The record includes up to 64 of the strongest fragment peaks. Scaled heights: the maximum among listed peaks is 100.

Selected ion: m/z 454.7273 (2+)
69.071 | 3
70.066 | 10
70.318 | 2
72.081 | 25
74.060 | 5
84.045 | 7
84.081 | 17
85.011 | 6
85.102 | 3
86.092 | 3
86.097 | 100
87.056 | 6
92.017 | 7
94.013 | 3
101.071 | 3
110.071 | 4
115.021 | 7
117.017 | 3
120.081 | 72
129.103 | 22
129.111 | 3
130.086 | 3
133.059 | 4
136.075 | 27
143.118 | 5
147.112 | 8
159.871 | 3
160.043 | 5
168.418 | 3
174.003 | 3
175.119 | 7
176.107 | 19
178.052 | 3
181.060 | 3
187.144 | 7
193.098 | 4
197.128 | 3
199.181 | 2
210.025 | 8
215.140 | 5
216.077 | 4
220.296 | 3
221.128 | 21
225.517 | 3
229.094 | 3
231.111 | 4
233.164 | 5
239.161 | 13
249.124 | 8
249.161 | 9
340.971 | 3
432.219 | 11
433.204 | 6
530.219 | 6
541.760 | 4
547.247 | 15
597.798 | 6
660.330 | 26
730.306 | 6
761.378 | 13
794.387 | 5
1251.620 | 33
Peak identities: y1 147.11 | y3 433.20 | y4 547.25 | y5 660.33 | y6 761.38 | b2 249.12 | y1-H2O 129.10 | y1-NH3 130.09 | y4-NH3 530.22 | b2-H2O 231.11 | a2 221.13 | int TL-CO 187.14 | int TL-H2O 197.13 | int TL 215.14 | int NN 229.09 | imm. T 74.06 | imm. K-NH3 84.08 | imm. L/I 86.10 | imm. N 87.06 | imm. F 120.08
Sequence: FTLNND[+57.0215]K
Chance of being right: 75%
Precursor neutral mass: 907.440 Da

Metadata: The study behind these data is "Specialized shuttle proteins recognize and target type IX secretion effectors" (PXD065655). Sample from Flavobacterium johnsoniae. The sample: strain: CJ1827 (streptomycin-resistant derivative of ATCC 17061); material: cell lysate; medium: Casitone Yeast Extract (CYE); extract: anti-GFP co-immunoprecipitation after DSSO cross-linking. Proteolysis: trypsin. What were the spectra measured on? Q Exactive Plus. Fragment peaks have been charge-reduced to 1+ wherever their charge could be determined.